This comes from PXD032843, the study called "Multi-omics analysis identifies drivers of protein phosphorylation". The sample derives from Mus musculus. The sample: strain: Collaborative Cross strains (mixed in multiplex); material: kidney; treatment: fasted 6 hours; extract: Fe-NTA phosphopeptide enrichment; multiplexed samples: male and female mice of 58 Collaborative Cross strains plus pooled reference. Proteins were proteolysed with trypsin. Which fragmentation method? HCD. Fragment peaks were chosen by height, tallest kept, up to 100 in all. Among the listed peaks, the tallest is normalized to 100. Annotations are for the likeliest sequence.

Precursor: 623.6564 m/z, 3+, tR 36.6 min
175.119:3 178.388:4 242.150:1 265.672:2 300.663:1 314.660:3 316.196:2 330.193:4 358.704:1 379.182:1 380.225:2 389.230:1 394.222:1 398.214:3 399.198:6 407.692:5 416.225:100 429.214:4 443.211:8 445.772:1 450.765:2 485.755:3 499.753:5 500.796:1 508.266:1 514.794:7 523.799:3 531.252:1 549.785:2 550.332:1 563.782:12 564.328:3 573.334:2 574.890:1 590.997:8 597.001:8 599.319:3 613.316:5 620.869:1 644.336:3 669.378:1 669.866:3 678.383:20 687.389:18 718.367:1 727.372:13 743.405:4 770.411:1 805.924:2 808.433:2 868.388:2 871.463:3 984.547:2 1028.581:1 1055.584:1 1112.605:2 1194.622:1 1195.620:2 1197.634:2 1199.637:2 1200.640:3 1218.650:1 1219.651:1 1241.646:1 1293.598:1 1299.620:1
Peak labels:
| m/z | ion |
|---|---|
| 175.12 | y1 |
| 416.23 | y4 |
| 531.25 | y5 |
| 644.34 | y6 |
| 743.41 | y7 |
| 871.46 | y8 |
| 984.55 | y9 |
| 1055.58 | y10 |
| 1112.61 | y11 |
| 1241.65 | y12 |
| 314.66 | b2 2+ |
| 379.18 | b3 2+ |
| 407.69 | b4 2+ |
| 443.21 | b5 2+ |
| 499.75 | b6 2+ |
| 563.78 | b7 2+ |
| 613.32 | b8 2+ |
| 727.37 | b10 2+ |
| 398.21 | y4-H2O |
| 399.20 | y4-NH3 |
| 265.67 | b2-H3PO4 2+ |
| 330.19 | b3-H3PO4 2+ |
| 358.70 | b4-H3PO4 2+ |
| 868.39 | b5-NH3 |
| 394.22 | b5-H3PO4 2+ |
| 450.77 | b6-H3PO4 2+ |
| 1028.58 | b7-H3PO4 |
| 514.79 | b7-H3PO4 2+ |
| 564.33 | b8-H3PO4 2+ |
| 620.87 | b9-H3PO4 2+ |
| 678.38 | b10-H3PO4 2+ |
| 718.37 | b10-H2O 2+ |
| 591.00 | p-H3PO4 3+ |
| 242.15 | internal LQ |
Top candidate: [TMTpro]-RS[Phospho]EGALQVLDPGSR (secure, 99%)
Elemental formula: C69[13C]7H131N22[15N]2O28P; Monoisotopic mass: 1867.9478 Da; Precursor error: -0.2 ppm; Cleavages seen: 10 of 13; From protein: KN motif and ankyrin repeat domain-containing protein 3 (Kank3, Q9Z1P7); Residues: 278-291; Observed mass: 1867.947 Da; Stretches of unproven order: R1-S2, P11-S13